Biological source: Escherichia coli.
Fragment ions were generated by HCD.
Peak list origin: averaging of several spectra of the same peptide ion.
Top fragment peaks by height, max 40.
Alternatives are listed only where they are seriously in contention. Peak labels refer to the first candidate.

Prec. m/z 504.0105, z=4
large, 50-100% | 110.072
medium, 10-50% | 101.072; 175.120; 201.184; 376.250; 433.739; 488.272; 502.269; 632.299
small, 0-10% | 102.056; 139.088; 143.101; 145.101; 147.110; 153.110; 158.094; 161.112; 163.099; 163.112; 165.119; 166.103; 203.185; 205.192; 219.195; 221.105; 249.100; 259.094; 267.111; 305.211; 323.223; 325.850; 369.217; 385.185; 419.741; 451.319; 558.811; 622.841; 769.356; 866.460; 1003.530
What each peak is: 101.072 is immonium Q; 102.056 is immonium E; 110.072 is immonium H; 158.094 is y1-NH3; 175.120 is y1; 249.100 is int. EH-H2O; 259.094 is int. EE; 267.111 is int. EH; 305.211 is intact tag; 369.217 is b3^2+; 385.185 is y6^2+; 433.739 is b4^2+; 502.269 is b5^2+; 558.811 is b6^2+; 622.841 is b7^2+; 632.299 is y5; 769.356 is y6; 1003.530 is b5
Likeliest peptide: [iTRAQ8plex]-RFEEHLQHEAQER, almost certain
PTMs: an iTRAQ 8-plex tag on the N-terminus
Intensity explained: 63%
Bond coverage: 7 of 12
Protein: Universal stress protein UP12 (uspG, P39177)
Position in protein: 57-69
Species: Escherichia coli